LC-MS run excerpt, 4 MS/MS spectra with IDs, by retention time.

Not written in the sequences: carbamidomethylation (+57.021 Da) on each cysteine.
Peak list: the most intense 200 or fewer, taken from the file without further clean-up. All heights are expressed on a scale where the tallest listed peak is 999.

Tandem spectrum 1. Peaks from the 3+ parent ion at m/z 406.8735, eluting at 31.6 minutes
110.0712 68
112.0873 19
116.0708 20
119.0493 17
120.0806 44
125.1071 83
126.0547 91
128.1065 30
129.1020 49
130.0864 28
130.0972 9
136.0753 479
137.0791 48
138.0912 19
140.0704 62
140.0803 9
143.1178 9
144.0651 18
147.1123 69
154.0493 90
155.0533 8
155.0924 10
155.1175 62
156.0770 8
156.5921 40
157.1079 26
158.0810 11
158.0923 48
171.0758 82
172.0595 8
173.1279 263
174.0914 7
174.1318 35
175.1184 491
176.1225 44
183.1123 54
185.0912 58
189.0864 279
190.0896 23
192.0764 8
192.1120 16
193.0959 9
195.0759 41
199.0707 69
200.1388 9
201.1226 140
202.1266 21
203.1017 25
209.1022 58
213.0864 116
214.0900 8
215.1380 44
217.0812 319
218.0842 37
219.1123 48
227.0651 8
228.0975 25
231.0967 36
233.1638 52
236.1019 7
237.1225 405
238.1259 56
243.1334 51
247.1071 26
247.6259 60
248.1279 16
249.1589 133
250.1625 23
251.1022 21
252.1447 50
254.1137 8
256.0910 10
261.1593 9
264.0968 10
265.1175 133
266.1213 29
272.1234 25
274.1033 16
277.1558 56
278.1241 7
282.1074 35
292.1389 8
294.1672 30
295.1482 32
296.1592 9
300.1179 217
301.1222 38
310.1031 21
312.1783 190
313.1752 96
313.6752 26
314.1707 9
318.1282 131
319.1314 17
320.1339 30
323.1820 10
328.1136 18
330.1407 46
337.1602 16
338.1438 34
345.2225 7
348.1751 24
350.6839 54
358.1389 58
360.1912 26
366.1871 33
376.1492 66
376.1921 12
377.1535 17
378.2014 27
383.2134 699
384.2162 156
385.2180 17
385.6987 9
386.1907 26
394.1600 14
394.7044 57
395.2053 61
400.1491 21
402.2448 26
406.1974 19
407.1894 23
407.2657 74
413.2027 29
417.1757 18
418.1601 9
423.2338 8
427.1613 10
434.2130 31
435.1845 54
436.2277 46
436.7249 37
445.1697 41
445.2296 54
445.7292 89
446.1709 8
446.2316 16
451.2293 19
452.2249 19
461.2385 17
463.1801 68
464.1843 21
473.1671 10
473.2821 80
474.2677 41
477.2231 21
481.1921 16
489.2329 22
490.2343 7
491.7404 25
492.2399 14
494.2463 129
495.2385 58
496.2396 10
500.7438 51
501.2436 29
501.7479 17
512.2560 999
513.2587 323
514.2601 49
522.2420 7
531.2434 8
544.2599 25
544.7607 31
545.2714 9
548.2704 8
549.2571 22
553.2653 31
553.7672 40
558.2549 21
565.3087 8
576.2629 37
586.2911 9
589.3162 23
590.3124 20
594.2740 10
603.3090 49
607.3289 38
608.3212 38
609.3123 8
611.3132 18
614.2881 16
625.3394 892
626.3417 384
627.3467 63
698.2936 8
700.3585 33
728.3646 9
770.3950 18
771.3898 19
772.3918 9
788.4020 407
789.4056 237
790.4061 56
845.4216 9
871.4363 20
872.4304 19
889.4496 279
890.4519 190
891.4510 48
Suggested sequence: LSETYLEAHR
Confidence: near certain
Chemical formula: C53H83N15O18 | Error: -4.4 ppm | Share of listed intensity explained: 79% | Residues whose order the peaks leave open: none
Identified fragments:
immonium H	110.0712
immonium R-NH3	112.0873
immonium Y	136.0753
immonium Y M+1	137.0791
y2(2+)	156.5921
y1-H2O	157.1079
y1-NH3	158.0923
a2	173.1279
a2 M+1	174.1318
y1	175.1184
y1 M+1	176.1225
b2-H2O	183.1123
internal SE-CO	189.0864
internal SE-CO M+1	190.0896
y3(2+)	192.1120
internal SE-H2O	199.0707
b2	201.1226
b2 M+1	202.1266
internal ET-CO	203.1017
internal AH	209.1022
internal ET-H2O	213.0864
internal ET-H2O M+1	214.0900
internal LE-CO	215.1380
internal SE	217.0812
internal SE M+1	218.0842
internal ET	231.0967
internal TY-CO	237.1225
internal TY-CO M+1	238.1259
internal LE	243.1334
internal TY-H2O	247.1071
y4-H2O(2+)	247.6259
y4-H2O(2+) M+1	248.1279
internal YL-CO	249.1589
internal YL-CO M+1	250.1625
internal TY	265.1175
internal TY M+1	266.1213
internal YL	277.1558
y2-H2O	294.1672
y2-NH3	295.1482
internal LEA-H2O	296.1592
internal SET-H2O	300.1179
internal SET-H2O M+1	301.1222
y2	312.1783
y5(2+)	313.1752
y5(2+) M+1	313.6752
internal LEA	314.1707
internal SET	318.1282
internal SET M+1	319.1314
internal EAH-H2O	320.1339
internal EAH	338.1438
internal TYL-H2O	360.1912
y3-NH3	366.1871
internal ETY-H2O	376.1492
internal ETY-H2O M+1	377.1535
internal TYL	378.2014
y3	383.2134
y3 M+1	384.2162
y3 M+2	385.2180
y6-H2O(2+)	385.6987
y6-NH3(2+)	386.1907
internal ETY	394.1600
y6(2+)	394.7044
internal YLE	406.1974
b4-H2O	413.2027
y7-H2O(2+)	436.2277
y7-H2O(2+) M+1	436.7249
y7(2+)	445.2296
internal LEAH	451.2293
internal SETY	481.1921
y4-H2O	494.2463
y8-H2O(2+)	500.7438
y8-H2O(2+) M+1	501.2436
y8-H2O(2+) M+2	501.7479
y4	512.2560
y4 M+1	513.2587
y4 M+2	514.2601
y9-H2O(2+)	544.2599
y9-H2O(2+) M+1	544.7607
y9(2+)	553.2653
y9(2+) M+1	553.7672
b5-H2O	576.2629
b5	594.2740
y5-H2O	607.3289
y5	625.3394
y5 M+1	626.3417
y5 M+2	627.3467
y6-H2O	770.3950
y6	788.4020
y6 M+1	789.4056
y6 M+2	790.4061
y7-H2O	871.4363
y7	889.4496
y7 M+1	890.4519
y7 M+2	891.4510

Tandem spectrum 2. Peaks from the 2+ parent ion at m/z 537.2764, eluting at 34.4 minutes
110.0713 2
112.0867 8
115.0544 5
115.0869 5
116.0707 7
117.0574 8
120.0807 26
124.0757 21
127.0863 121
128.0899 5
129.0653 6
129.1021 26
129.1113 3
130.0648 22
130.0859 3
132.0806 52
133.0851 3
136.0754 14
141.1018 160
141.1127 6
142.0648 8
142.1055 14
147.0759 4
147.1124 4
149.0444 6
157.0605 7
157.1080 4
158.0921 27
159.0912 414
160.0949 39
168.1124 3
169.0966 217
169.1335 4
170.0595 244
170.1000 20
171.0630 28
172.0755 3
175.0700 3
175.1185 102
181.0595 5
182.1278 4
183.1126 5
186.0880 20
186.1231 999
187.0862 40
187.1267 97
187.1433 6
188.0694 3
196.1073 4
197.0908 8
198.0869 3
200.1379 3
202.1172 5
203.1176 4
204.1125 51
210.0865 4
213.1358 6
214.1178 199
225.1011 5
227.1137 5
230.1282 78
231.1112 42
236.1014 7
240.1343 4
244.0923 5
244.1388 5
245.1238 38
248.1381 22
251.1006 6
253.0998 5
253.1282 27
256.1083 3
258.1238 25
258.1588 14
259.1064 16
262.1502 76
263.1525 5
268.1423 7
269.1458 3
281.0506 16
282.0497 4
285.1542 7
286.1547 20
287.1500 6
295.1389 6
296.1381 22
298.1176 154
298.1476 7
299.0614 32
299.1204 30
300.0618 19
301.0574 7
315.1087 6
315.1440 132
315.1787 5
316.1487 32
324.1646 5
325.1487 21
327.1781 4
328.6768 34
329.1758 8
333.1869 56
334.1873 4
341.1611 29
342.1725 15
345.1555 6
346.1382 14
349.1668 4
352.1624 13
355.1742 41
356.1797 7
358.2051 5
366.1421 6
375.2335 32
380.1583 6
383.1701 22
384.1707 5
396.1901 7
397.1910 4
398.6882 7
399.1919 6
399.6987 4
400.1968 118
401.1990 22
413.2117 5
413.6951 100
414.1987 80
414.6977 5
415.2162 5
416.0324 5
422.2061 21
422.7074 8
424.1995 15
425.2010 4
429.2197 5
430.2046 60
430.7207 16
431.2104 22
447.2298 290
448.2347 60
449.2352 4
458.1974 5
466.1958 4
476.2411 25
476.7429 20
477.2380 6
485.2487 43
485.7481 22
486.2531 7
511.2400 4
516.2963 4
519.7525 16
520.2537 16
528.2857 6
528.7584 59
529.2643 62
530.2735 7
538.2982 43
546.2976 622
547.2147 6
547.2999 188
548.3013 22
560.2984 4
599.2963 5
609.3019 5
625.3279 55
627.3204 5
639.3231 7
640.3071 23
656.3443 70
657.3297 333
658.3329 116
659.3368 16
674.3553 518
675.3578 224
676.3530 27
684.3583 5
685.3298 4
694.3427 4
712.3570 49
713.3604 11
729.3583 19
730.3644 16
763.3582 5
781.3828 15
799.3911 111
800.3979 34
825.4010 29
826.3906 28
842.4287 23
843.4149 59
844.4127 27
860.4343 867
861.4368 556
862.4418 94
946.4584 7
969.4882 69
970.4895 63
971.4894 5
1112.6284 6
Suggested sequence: NVWQVNASR
Confidence: near certain
Chemical formula: C46H72N16O14 | Error: -2.9 ppm | Share of listed intensity explained: 69% | Residues whose order the peaks leave open: N1-V2
Identified fragments:
immonium R-NH3	112.0867
y1-H2O	157.1080
y1-NH3	158.0921
immonium W	159.0912
immonium W M+1	160.0949
y1	175.1185
internal NA	186.0880
a2	186.1231
a2 M+1	187.1267
b2-H2O	196.1073
b2-NH3	197.0908
b2	214.1178
y2-H2O	244.1388
y2-NH3	245.1238
internal VW-CO	258.1588
y2	262.1502
y2 M+1	263.1525
internal VNA	285.1542
internal VW	286.1547
internal WQ-CO	287.1500
internal WQ	315.1440
y3-H2O	315.1787
internal WQ M+1	316.1487
y6-H2O(2+)	328.6768
y6-H2O(2+) M+1	329.1758
y3	333.1869
y3 M+1	334.1873
b3-NH3	383.1701
b3-NH3 M+1	384.1707
b3	400.1968
b3 M+1	401.1990
internal QVNA	413.2117
y7-NH3(2+)	422.2061
y7-NH3(2+) M+1	422.7074
y4-H2O	429.2197
y4-NH3	430.2046
y7(2+)	430.7207
y4-NH3 M+1	431.2104
y4	447.2298
y4 M+1	448.2347
y4 M+2	449.2352
y5-H2O	528.2857
parent-NH3(2+)	528.7584
parent-NH3(2+) M+1	529.2643
y5	546.2976
y5 M+1	547.2999
y5 M+2	548.3013
b5	627.3204
y6-H2O	656.3443
y6-NH3	657.3297
y6-NH3 M+1	658.3329
y6-NH3 M+2	659.3368
y6	674.3553
y6 M+1	675.3578
y7-H2O	842.4287
y7-NH3	843.4149
y7-NH3 M+1	844.4127
y7	860.4343
y7 M+1	861.4368
y7 M+2	862.4418

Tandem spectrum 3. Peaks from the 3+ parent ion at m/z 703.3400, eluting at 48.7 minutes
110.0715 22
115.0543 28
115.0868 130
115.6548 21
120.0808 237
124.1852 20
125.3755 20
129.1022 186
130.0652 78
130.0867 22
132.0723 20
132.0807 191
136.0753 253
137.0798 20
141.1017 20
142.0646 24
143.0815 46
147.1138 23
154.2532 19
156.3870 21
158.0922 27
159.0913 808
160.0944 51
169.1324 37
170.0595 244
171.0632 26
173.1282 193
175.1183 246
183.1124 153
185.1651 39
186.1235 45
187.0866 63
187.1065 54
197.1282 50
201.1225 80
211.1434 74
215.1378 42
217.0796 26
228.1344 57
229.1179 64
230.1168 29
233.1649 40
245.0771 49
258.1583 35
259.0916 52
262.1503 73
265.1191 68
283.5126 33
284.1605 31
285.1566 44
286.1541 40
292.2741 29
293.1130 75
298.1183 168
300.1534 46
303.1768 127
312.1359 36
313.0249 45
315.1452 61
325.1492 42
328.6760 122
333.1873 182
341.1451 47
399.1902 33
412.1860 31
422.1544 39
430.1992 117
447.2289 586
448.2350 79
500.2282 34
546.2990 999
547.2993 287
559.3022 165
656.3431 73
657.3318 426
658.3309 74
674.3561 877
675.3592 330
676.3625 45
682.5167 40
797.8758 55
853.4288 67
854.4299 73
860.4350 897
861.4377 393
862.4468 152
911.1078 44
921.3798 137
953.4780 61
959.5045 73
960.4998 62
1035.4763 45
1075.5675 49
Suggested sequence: AALDEYEELNVWQVNASR isolated at M+1
Confidence: very likely
Chemical formula: C92H139N25O32 | Share of listed intensity explained: 72% | Residues whose order the peaks leave open: L3-E5, Y6-E8, L9-N10
Identified fragments:
a2	115.0868
immonium Y	136.0753
immonium Y M+1	137.0798
b2	143.0815
y1-NH3	158.0922
immonium W	159.0913
immonium W M+1	160.0944
y1	175.1183
internal LD-CO	201.1225
internal DE-CO	217.0796
internal LN	228.1344
internal LD	229.1179
internal DE	245.0771
internal VW-CO	258.1583
internal EE	259.0916
y2	262.1503
internal EY-CO	265.1191
internal VNA	285.1566
internal VW	286.1541
internal EY	293.1130
internal ALD	300.1534
internal WQ	315.1452
y6-H2O(2+)	328.6760
y3	333.1873
internal EYE	422.1544
y4-NH3	430.1992
y4	447.2289
y4 M+1	448.2350
b5	500.2282
y5	546.2990
y5 M+1	547.2993
y6-H2O	656.3431
y6-NH3	657.3318
y6-NH3 M+1	658.3309
y6	674.3561
y6 M+1	675.3592
y6 M+2	676.3625
y7	860.4350
y7 M+1	861.4377
y7 M+2	862.4468
b8	921.3798
y8	959.5045
y8 M+1	960.4998

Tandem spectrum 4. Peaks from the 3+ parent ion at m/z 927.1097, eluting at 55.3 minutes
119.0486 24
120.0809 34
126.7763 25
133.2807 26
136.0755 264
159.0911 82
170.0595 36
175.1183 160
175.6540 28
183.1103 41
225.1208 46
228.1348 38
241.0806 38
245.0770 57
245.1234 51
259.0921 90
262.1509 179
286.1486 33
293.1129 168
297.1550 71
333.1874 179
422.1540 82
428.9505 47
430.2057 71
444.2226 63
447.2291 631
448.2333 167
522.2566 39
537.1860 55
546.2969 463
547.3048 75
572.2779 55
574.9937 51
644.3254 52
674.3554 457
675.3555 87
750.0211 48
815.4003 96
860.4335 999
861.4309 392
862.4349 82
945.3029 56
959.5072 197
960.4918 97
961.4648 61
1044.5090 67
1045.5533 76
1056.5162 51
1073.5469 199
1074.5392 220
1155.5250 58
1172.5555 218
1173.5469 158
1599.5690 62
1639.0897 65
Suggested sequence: TPAQFQAALDEYEELNVWQVNASR
Confidence: very likely
Chemical formula: C123H183N33O41 | Error: -6.3 ppm | Share of listed intensity explained: 81% | Residues whose order the peaks leave open: T1-A8, L9-E11, Y12-L15
Identified fragments:
immonium F	120.0809
immonium Y	136.0755
immonium W	159.0911
y1	175.1183
internal LN	228.1348
internal EE-H2O	241.0806
internal DE	245.0770
y2-NH3	245.1234
internal EE	259.0921
y2	262.1509
internal EY	293.1129
internal PAQ	297.1550
y3	333.1874
internal EYE	422.1540
y4-NH3	430.2057
internal PAQF	444.2226
y4	447.2291
y4 M+1	448.2333
y5	546.2969
y5 M+1	547.3048
internal PAQFQ	572.2779
y6	674.3554
y6 M+1	675.3555
b8	815.4003
y7	860.4335
y7 M+1	861.4309
y7 M+2	862.4349
y8	959.5072
y9-NH3	1056.5162
y9	1073.5469
b11-NH3	1155.5250
b11	1172.5555

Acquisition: Sample origin: Homo sapiens. Fragmentation = HCD.